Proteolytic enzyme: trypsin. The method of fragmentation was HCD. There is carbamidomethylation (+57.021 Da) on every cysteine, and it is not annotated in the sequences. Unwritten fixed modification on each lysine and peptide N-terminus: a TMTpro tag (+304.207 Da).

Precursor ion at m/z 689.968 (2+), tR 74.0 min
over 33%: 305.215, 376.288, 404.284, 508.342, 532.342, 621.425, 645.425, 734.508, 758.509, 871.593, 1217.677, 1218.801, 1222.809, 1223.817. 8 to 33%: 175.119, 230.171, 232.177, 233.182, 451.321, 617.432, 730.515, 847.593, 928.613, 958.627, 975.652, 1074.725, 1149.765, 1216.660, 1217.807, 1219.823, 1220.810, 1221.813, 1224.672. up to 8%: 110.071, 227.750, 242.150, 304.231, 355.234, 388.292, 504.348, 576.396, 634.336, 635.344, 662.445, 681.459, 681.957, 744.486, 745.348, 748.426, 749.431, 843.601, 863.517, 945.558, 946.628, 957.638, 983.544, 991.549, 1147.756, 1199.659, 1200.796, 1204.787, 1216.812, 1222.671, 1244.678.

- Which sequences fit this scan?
  VQLLLGK
ID confidence: 99%

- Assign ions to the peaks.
  QL internal = 242.150, tag ion = 305.215, QLL internal = 355.234, a1 = 376.288, b1 = 404.284, y1 = 451.321, a2 = 504.348, y2 = 508.342, b2 = 532.342, a3 = 617.432, y3 = 621.425, b3 = 645.425, precursor-NH3^2 = 681.459, precursor-NH3^2 iso1 = 681.957, a4 = 730.515, y4 = 734.508, b4 = 758.509, a5 = 843.601, y5 = 847.593, b5 = 871.593, b6 = 928.613, y6-NH3 = 958.627, y6 = 975.652

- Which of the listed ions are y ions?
  y1, y2, y3, y4, y5 and y6.

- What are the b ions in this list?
  b1, b2, b3, b4, b5 and b6.

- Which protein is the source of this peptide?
  DNA-directed RNA polymerase III subunit RPC4 (POLR3D, P05423), residues 337 to 343.